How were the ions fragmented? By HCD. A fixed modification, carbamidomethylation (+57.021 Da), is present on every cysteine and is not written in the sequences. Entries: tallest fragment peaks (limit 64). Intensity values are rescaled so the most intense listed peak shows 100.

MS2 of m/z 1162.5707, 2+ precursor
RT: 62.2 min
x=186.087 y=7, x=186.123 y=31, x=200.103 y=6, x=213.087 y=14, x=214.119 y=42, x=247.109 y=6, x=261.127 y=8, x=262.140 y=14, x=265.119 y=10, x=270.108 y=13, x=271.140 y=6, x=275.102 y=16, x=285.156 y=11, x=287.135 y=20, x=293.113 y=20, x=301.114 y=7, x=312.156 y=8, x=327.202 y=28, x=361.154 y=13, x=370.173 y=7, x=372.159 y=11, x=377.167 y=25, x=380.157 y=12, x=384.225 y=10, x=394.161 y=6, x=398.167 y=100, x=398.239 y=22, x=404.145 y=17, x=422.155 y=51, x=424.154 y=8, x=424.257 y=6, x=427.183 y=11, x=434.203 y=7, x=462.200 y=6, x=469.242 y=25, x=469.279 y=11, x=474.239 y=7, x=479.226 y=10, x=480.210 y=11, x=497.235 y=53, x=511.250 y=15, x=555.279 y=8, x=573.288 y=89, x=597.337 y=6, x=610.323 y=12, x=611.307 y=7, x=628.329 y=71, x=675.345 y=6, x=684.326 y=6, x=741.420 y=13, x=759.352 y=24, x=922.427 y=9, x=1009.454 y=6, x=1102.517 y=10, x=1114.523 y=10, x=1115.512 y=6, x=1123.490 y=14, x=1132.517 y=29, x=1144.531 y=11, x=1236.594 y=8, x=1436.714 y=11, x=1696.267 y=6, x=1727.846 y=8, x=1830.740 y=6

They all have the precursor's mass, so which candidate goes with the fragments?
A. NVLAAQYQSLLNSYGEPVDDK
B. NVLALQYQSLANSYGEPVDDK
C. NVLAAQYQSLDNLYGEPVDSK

Choice A (NVLAAQYQSLLNSYGEPVDDK). In terms of matched b and y ions, the counts are 16 for A, 10 for B and 9 for C.

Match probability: 99%
Annotated peaks: 573.288 y5 | 214.119 b2 | 186.123 a2 | 327.202 b3 | 377.167 y3 | 759.352 y7 | 398.239 b4 | 1123.490 y10 | 262.140 y2 | 1436.714 y13 | 469.279 b5 | 427.183 internal PVDD | 384.225 internal LAAQ | 922.427 y8 | 1727.846 y15 | 555.279 y5-H2O | 312.156 internal PVD | 1236.594 y11 | 434.203 internal AAQY | 684.326 y6-H2O | 597.337 b6 | 1009.454 y9 | 675.345 y12²⁺ | 271.140 internal AAQ